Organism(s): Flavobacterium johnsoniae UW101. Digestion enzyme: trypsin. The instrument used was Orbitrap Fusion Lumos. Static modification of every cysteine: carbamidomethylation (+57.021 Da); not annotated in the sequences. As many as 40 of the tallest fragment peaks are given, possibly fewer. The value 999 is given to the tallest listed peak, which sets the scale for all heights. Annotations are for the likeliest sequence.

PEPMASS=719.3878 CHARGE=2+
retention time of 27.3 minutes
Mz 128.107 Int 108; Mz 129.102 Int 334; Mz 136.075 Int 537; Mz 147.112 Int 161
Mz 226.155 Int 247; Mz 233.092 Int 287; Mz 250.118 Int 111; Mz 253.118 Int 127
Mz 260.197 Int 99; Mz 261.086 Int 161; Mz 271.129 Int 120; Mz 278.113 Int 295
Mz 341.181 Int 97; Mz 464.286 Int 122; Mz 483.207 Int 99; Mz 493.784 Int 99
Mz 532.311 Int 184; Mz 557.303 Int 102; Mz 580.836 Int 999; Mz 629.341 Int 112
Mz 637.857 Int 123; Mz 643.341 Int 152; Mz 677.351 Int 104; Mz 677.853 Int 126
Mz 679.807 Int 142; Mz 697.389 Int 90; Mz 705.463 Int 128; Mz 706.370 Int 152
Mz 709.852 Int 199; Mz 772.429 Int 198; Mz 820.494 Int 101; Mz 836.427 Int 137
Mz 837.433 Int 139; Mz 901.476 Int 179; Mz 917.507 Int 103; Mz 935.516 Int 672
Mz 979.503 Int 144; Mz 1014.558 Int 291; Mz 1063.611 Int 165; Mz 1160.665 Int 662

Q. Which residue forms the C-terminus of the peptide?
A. K, that is, lysine.

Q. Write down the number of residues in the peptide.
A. Residue count: 12.

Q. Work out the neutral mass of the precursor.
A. It comes to 1436.761 Da, via (m/z − 1.00728) × 2.

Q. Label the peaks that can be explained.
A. 129.102 -> y1-H2O; 136.075 -> imm. Y; 147.112 -> y1; 226.155 -> internal PK; 250.118 -> a2; 260.197 -> y2; 261.086 -> b2-NH3; 278.113 -> b2; 341.181 -> internal PKD; 464.286 -> y4; 532.311 -> y9^2; 580.836 -> y10^2; 629.341 -> y11-NH3^2; 637.857 -> y11^2; 697.389 -> internal PKDDKI; 705.463 -> y6; 820.494 -> y7; 917.507 -> y8-H2O; 935.516 -> y8; 1063.611 -> y9; 1160.665 -> y10

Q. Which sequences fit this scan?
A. YNPKDDKIGFIK - 0.99